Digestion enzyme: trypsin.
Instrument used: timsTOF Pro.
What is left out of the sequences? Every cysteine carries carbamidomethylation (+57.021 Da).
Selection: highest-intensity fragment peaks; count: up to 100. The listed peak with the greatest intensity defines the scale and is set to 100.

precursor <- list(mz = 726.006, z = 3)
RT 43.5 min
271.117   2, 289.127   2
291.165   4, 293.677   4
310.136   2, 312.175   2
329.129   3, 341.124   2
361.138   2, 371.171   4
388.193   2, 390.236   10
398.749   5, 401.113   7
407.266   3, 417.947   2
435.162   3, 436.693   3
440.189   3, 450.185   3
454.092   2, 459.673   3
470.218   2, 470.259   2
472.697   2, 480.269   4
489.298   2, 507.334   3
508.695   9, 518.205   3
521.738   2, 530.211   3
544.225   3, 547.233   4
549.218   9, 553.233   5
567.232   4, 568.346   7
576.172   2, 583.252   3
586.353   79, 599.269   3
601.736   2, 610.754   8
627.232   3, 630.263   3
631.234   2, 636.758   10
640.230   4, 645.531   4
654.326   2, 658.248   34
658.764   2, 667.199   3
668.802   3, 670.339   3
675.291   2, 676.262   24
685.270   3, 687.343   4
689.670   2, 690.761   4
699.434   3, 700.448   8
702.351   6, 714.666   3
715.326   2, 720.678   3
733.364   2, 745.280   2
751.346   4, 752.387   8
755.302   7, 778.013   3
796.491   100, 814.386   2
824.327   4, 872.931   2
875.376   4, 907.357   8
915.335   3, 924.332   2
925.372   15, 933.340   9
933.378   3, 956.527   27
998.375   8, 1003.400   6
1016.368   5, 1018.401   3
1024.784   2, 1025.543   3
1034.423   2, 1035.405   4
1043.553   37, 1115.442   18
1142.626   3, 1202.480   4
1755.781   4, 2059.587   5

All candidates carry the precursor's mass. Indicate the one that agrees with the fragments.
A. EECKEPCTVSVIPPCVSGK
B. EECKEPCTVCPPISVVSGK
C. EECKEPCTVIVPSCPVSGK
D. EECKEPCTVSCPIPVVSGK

Final answer: D, EECKEPCTVSCPIPVVSGK. The counts of b and y ions that match are 10 for A, 9 for B, 8 for C and 17 for D.

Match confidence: confident, 99%
Ions assigned:
- 291.165: y3
- 293.677: y6++
- 371.171: int(CPI)
- 390.236: y4
- 398.749: y8++
- 401.113: b3-H2O
- 407.266: int(PIPV)
- 470.259: y9-NH3++
- 489.298: y5
- 508.695: b8-H2O++
- 567.232: b9++
- 568.346: y6-H2O
- 586.353: y6
- 601.736: b10-H2O++
- 610.754: b10++
- 658.248: b5-H2O
- 676.262: b5
- 690.761: b11++
- 699.434: y7
- 702.351: y13++
- 755.302: b6-H2O
- 796.491: y8
- 915.335: b7-H2O
- 933.340: b7
- 956.527: y9
- 1016.368: b8-H2O
- 1025.543: y10-H2O
- 1043.553: y10
- 1115.442: b9-H2O
- 1142.626: y11
- 1202.480: b10-H2O